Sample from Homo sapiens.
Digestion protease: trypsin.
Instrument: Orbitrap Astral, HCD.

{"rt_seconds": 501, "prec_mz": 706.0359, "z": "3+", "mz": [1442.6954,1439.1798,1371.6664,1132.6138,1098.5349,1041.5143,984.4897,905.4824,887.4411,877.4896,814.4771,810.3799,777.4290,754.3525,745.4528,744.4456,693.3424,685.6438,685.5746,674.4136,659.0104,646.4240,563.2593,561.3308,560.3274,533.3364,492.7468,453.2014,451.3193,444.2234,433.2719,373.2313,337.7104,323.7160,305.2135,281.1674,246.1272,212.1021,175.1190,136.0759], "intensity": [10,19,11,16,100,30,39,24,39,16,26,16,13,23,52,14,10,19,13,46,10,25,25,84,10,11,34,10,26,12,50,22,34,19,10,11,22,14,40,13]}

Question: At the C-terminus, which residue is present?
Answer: Arginine, symbol R.

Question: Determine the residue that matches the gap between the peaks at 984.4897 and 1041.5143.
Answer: Observed difference: 57.0246. Matching residue: glycine (G). Residue mass: 57.0215.

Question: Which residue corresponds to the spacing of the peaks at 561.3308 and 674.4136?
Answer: The spacing comes out at 113.0828. That corresponds to leucine or isoleucine (L/I), residue mass 113.0841.

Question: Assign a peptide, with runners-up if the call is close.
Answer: [TMTpro]-QQIAC[Carbamidomethyl]IGGPPNIC[Carbamidomethyl]LDR, 0.99

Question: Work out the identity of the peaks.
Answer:
mz,ion
175.1190,y1
212.1021,int. PN
305.2135,tag ion
433.2719,b1
444.2234,y7^2
492.7468,y8^2
533.3364,a2
561.3308,b2
563.2593,y4
646.4240,a3
674.4136,b3
745.4528,b4
877.4896,a5
887.4411,y7
905.4824,b5
984.4897,y8
1041.5143,y9
1098.5349,y10
1132.6138,b8
1442.6954,y13

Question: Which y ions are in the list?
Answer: y1, y4, y7, y8, y9, y10 and y13.

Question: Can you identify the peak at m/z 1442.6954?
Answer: For m/z 1442.6954, the assignment is y13: the last 13 residues (ACIGGPPNICLDR), charge 1+.

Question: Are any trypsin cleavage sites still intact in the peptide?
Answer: None present.